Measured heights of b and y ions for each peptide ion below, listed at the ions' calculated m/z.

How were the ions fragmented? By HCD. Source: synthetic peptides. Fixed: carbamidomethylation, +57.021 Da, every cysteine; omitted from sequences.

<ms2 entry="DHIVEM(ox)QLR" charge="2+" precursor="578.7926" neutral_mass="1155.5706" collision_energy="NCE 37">
<mz>175.119 253.093 288.203 366.177 416.262 465.246 563.297 594.288 692.340 791.408 904.492</mz>
<relInt>6.00 100.00 1.00 22.00 2.00 3.00 3.00 1.00 5.00 14.00 8.00</relInt>
<ann>"y1" "b2" "y2" "b3" "y3" "b4" "y4" "b5" "y5" "y6" "y7"</ann>
</ms2>

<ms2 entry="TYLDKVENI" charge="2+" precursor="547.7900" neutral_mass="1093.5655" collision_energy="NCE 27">
<mz>132.102 246.145 265.118 375.187 378.202 415.735 474.256 482.243 493.229 497.266 602.351 621.324 717.378 720.393 830.462 849.435 963.478 993.525</mz>
<relInt>10.00 9.00 58.98 2.00 4.00 1.00 2.00 2.00 3.00 2.00 6.00 2.00 35.01 6.00 100.00 9.00 9.00 5.00</relInt>
<ann>"y1" "y2" "b2" "y3" "b3" "y7²⁺" "y4" "b8²⁺" "b4" "y8²⁺" "y5" "b5" "y6" "b6" "y7" "b7" "b8" "y8"</ann>
</ms2>

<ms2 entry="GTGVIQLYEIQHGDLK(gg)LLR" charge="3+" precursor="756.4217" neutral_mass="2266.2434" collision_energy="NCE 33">
<mz>159.076 175.119 216.098 288.203 315.166 401.287 428.250 533.312 556.309 597.341 643.425 653.883 669.393 718.404 756.378 799.936 856.478 871.536 920.507 928.557 933.989 977.049 1026.584 1055.094 1065.616 1193.675 1306.759 1396.722 1435.802 1598.865 1711.949</mz>
<relInt>10.00 24.00 11.00 5.00 52.98 9.00 7.00 29.00 8.00 6.00 9.00 26.00 3.00 30.00 6.00 97.02 100.00 12.00 79.98 79.98 4.00 93.02 8.00 16.00 81.01 50.00 24.00 15.00 17.00 10.00 4.00</relInt>
<ann>"b2" "y1" "b3" "y2" "b4" "y3" "b5" "y8²⁺" "b6" "y9²⁺" "y4" "y10²⁺" "b7" "y11²⁺" "b14²⁺" "y12²⁺" "y13²⁺" "y6" "y14²⁺" "y7" "b16²⁺" "y15²⁺" "y16²⁺" "y17²⁺" "y8" "y9" "y10" "b13" "y11" "y12" "y13"</ann>
</ms2>

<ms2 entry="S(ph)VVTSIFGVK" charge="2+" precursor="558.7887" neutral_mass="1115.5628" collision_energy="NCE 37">
<mz>147.113 246.181 267.074 303.203 366.142 450.271 563.355 650.387 751.435 850.503 949.572</mz>
<relInt>18.99 6.00 9.00 26.00 4.00 37.99 13.00 41.99 100.00 49.00 3.00</relInt>
<ann>"y1" "y2" "b2" "y3" "b3" "y4" "y5" "y6" "y7" "y8" "y9"</ann>
</ms2>

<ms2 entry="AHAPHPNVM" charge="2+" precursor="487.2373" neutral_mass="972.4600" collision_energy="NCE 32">
<mz>150.058 209.103 249.127 257.630 280.140 306.156 363.170 377.193 412.712 451.719 460.222 514.252 597.281 611.305 694.334 725.348 765.371 824.416 902.430</mz>
<relInt>10.00 100.00 7.00 4.00 49.00 25.00 77.00 9.00 11.00 11.00 42.99 46.00 13.00 2.00 12.00 9.00 29.00 3.00 1.00</relInt>
<ann>"y1" "b2" "y2" "b5²⁺" "b3" "b6²⁺" "y3" "b4" "b8²⁺" "y8²⁺" "y4" "b5" "y5" "b6" "y6" "b7" "y7" "b8" "y8"</ann>
</ms2>

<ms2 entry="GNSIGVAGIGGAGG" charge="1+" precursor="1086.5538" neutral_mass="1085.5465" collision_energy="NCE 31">
<mz>204.098 259.104 261.119 318.141 429.209 431.225 488.246 528.278 559.283 599.315 656.336 715.373 769.420</mz>
<relInt>13.00 26.00 10.00 62.01 17.00 18.01 70.02 11.00 100.00 16.00 33.01 37.99 15.00</relInt>
<ann>"y3" "b3" "y4" "y5" "b5" "y6" "y7" "b6" "y8" "b7" "b8" "y10" "b9"</ann>
</ms2>

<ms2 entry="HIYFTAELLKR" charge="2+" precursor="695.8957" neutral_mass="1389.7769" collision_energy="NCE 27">
<mz>175.119 251.150 303.214 414.214 416.298 529.382 561.282 570.824 627.366 658.425 662.330 729.462 733.367 830.509 862.409 975.493 977.578 1088.578 1140.641 1216.672 1253.725</mz>
<relInt>7.00 64.99 1.00 10.00 2.00 4.00 6.00 3.00 10.00 3.00 2.00 5.00 1.00 11.00 2.00 2.00 18.99 2.00 100.00 2.00 11.00</relInt>
<ann>"y1" "b2" "y2" "b3" "y3" "y4" "b4" "y9²⁺" "y10²⁺" "y5" "b5" "y6" "b6" "y7" "b7" "b8" "y8" "b9" "y9" "b10" "y10"</ann>
</ms2>

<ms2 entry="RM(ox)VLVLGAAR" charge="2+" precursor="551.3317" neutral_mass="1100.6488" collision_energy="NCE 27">
<mz>175.119 246.156 374.215 393.239 487.299 615.365 699.451 728.449 785.470 798.520 856.507 927.544 945.555</mz>
<relInt>100.00 6.00 6.00 9.00 7.00 16.00 17.00 10.00 18.01 17.00 21.00 39.99 29.00</relInt>
<ann>"y1" "y2" "y4" "b7²⁺" "y5" "b5" "y7" "b6" "b7" "y8" "b8" "b9" "y9"</ann>
</ms2>